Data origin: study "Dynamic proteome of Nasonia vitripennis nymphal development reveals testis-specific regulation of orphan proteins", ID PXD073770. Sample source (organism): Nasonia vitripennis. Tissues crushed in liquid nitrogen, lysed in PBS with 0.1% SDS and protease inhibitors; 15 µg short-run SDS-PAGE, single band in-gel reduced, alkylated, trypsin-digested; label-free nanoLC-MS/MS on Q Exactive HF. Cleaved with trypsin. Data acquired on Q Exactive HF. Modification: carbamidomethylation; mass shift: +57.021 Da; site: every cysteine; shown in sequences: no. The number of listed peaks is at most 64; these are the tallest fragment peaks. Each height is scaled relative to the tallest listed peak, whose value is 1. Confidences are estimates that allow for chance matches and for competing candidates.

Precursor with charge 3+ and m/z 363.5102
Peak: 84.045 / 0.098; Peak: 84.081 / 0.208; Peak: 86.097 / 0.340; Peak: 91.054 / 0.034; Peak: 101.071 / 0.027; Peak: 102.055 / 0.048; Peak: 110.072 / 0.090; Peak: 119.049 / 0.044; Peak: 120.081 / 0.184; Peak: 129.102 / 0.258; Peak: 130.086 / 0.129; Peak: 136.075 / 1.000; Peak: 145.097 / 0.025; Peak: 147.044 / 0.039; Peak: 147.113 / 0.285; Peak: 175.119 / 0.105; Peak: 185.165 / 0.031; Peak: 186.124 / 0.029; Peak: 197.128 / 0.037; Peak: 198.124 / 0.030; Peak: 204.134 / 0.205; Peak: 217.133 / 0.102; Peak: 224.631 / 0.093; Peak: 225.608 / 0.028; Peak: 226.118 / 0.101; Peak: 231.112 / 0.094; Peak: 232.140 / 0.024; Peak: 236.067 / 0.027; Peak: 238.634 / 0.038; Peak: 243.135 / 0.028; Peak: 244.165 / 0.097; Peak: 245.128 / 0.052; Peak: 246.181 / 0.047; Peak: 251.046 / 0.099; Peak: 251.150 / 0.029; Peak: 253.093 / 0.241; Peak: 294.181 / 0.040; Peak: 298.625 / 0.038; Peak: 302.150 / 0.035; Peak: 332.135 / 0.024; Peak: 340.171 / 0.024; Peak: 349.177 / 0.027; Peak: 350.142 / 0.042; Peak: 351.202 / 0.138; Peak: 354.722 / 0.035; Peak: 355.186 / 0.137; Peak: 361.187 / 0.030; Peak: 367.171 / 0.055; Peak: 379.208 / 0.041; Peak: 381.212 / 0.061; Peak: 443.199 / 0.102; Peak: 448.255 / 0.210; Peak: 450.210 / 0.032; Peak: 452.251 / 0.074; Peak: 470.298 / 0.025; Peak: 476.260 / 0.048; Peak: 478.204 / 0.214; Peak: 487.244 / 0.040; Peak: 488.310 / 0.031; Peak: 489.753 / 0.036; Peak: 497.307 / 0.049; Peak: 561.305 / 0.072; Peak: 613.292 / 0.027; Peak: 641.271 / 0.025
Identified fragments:
* 147.113 = y_1
* 204.134 = y_2
* 351.202 = y_3
* 448.255 = y_4
* 224.631 = y_4^2+
* 487.244 = y_8^2+
* 253.093 = b_2
* 350.142 = b_3
* 478.204 = b_4
* 641.271 = b_5
* 443.199 = b_7^2+
* 129.102 = y_1-18
* 130.086 = y_1-17
* 186.124 = y_2-18
* 332.135 = b_3-18
* 450.210 = a_4
* 198.124 = int PQ-28
* 217.133 = int PF-28
* 226.118 = int PQ
* 245.128 = int PF
* 302.150 = int PFG
* 84.045 = imm(Q-17)
* 84.081 = imm(K-17)
* 101.071 = imm(Q)
* 110.072 = imm(H)
* 120.081 = imm(F)
* 136.075 = imm(Y)
Potential peptides: {"DHPQYPFGK": "99%"}
Chemical formula: C51H69N13O14; Protein: NADP-dependent oxidoreductase domain-containing protein (100116032, A0A7M7G397); Taxon: Nasonia vitripennis; Order not shown by the fragments: none